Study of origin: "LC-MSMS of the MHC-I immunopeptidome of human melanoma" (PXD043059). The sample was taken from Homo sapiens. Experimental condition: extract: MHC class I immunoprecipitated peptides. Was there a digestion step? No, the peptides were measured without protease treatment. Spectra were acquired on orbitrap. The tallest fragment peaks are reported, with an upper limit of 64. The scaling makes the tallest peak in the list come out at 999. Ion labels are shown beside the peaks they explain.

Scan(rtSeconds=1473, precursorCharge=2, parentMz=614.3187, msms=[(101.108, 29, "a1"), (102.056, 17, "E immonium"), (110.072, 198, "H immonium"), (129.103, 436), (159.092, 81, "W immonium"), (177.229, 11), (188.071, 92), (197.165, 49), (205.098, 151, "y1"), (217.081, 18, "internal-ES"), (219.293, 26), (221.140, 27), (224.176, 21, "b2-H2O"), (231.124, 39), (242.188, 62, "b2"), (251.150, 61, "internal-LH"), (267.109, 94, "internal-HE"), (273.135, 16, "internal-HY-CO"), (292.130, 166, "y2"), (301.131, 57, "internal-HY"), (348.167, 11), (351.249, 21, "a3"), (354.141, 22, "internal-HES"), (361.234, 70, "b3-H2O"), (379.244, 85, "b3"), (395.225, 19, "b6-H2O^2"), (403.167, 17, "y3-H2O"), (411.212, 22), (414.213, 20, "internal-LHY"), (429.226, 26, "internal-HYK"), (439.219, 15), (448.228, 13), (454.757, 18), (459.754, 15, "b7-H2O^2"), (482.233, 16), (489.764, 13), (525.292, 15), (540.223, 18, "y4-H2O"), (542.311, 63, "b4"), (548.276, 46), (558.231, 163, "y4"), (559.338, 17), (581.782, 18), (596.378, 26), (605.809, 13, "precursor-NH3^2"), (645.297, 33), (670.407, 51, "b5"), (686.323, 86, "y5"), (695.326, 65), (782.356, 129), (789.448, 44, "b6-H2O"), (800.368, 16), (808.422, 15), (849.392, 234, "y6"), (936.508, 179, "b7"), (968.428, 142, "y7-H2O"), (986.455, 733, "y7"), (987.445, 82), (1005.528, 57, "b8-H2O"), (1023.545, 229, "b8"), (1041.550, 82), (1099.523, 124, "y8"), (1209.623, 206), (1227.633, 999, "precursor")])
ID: KLHYKHESW (99%)
Modifications: none; Mass error: +2.6 ppm; Intensity explained: 74%; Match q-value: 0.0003; Observed mass: 1226.623 Da